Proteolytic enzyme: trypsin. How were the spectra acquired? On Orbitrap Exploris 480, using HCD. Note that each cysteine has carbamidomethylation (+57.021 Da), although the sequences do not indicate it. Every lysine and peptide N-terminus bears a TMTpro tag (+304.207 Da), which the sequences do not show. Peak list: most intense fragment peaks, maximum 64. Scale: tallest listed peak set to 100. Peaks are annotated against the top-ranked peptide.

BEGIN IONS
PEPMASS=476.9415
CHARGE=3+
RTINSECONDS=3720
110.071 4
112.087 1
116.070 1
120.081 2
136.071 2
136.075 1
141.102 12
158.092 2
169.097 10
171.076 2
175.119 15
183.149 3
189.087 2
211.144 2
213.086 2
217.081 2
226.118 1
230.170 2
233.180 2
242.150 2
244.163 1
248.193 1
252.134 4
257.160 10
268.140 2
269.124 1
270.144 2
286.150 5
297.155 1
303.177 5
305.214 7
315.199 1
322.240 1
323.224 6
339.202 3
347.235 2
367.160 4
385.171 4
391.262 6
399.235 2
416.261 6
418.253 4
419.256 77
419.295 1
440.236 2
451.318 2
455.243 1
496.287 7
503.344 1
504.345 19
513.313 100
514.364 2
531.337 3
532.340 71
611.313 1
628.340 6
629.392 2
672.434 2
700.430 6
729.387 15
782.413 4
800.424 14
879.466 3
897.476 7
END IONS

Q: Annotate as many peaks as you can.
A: 175.119 is y1, 303.177 is y2, 416.261 is y3, 513.313 is y4, 257.160 is y4 2+, 628.340 is y5, 729.387 is y6, 800.424 is y7, 897.476 is y8, 419.256 is b1, 532.340 is b2, 629.392 is b3, 700.430 is b4, 158.092 is y1-NH3, 286.150 is y2-NH3, 399.235 is y3-NH3, 496.287 is y4-NH3, 611.313 is y5-NH3, 782.413 is y7-H2O, 879.466 is y8-H2O, 440.236 is y8-H2O 2+, 391.262 is a1, 504.345 is a2, 672.434 is a4, 141.102 is internal-PA-CO, 169.097 is internal-PA, 183.149 is internal-LP-CO, 189.087 is internal-TD-CO, 211.144 is internal-LP, 213.086 is internal-DP, 217.081 is internal-TD, 242.150 is internal-LQ, 252.134 is internal-PAT-H2O, 270.144 is internal-PAT, 339.202 is internal-PLQ, 385.171 is internal-PATD, 112.087 is immonium R-NH3, 305.214 is whole tag

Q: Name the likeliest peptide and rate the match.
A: {"NLPATDPLQR": 0.99}

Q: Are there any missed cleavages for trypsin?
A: There are none.

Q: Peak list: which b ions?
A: b1, b2, b3 and b4.